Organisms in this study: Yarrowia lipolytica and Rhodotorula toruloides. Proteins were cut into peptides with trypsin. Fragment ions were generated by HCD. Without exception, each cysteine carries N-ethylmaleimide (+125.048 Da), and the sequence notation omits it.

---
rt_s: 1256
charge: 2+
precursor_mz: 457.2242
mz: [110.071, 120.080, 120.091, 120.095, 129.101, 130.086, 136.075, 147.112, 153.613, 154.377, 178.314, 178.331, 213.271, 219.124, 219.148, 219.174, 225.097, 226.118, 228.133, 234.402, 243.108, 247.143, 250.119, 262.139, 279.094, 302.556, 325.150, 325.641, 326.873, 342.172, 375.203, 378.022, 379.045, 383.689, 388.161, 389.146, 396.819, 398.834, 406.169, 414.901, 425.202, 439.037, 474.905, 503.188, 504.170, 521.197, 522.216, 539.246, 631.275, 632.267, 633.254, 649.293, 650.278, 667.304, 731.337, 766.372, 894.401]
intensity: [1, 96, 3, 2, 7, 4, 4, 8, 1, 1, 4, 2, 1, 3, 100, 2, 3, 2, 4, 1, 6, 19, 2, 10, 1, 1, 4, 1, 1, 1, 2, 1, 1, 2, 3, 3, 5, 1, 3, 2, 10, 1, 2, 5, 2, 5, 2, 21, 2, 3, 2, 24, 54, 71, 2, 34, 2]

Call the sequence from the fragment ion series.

With a charge of 2+, the precursor at m/z 457.2242 amounts to 912.434 Da as a neutral molecule.

For the y series, read from the C-terminus and start from water plus a proton (19.018):
y1 147.112: +128.094 = K
y2 262.139: +115.027 = D
y3 425.202: +163.063 = Y
y4 539.246: +114.044 = N
y5 667.304: +128.058 = Q
y6 766.372: +99.068 = V
Last y -> MH+ (whole peptide): 147.07 = F

The b series goes from the N-terminus, and its starting value is a proton (1.007):
b2 247.143: +246.136 = possibly F + V
b3 375.203: +128.060 = Q

With a calculated mass of 912.434 Da, FVQNYDK is the matched peptide.

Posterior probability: 99%
Assignments: 120.08 -> imm. F, 129.10 -> y1-H2O, 130.09 -> y1-NH3, 136.08 -> imm. Y, 147.11 -> y1, 219.15 -> a2, 228.13 -> internal-VQ, 243.11 -> internal-QN, 247.14 -> b2, 262.14 -> y2, 325.15 -> y5-H2O++, 325.64 -> y5-NH3++, 375.20 -> b3, 383.69 -> y6++, 406.17 -> internal-QNY, 425.20 -> y3, 521.20 -> internal-QNYD, 522.22 -> y4-NH3, 539.25 -> y4, 649.29 -> y5-H2O, 650.28 -> y5-NH3, 667.30 -> y5, 766.37 -> y6